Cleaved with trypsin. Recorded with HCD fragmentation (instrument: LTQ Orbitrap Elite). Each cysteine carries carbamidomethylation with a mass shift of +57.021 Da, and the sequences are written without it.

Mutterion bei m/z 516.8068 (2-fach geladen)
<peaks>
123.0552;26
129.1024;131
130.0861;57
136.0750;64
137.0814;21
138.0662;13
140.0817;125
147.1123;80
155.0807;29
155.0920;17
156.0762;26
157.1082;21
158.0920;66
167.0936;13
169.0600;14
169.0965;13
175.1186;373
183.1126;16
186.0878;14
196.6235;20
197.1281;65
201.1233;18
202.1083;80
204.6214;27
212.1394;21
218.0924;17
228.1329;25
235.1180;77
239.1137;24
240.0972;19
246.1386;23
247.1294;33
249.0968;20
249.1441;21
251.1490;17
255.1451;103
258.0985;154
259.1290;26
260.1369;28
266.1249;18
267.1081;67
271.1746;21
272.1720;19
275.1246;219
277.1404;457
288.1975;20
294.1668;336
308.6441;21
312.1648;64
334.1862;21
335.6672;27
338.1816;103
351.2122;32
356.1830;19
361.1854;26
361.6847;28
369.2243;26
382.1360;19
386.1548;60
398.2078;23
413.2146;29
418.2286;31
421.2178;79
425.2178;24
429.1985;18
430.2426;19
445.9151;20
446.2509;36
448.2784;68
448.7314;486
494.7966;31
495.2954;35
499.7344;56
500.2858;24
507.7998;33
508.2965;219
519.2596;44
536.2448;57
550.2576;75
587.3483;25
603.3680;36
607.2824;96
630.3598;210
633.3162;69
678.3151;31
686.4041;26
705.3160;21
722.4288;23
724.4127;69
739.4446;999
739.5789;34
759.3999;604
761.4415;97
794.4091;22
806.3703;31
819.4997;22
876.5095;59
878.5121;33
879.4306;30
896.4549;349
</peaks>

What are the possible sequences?
  HRPVITGPR	secure, 98%

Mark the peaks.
{"y7": 739.44, "b2-NH3": 277.14, "y1": 175.12, "b2": 294.17, "precursor-NH3 2+": 508.30, "y2-NH3": 255.15, "b7": 761.44, "y8 2+": 448.28, "y1-NH3": 158.09, "y3-NH3": 312.16, "b5": 603.37, "y8-NH3": 878.51, "precursor-H2O 2+": 507.80, "y4-NH3": 413.21, "b6-H2O": 686.40, "y1-H2O": 157.11, "y4": 430.24, "y2": 272.17}

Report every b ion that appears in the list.
b2, b5 and b7.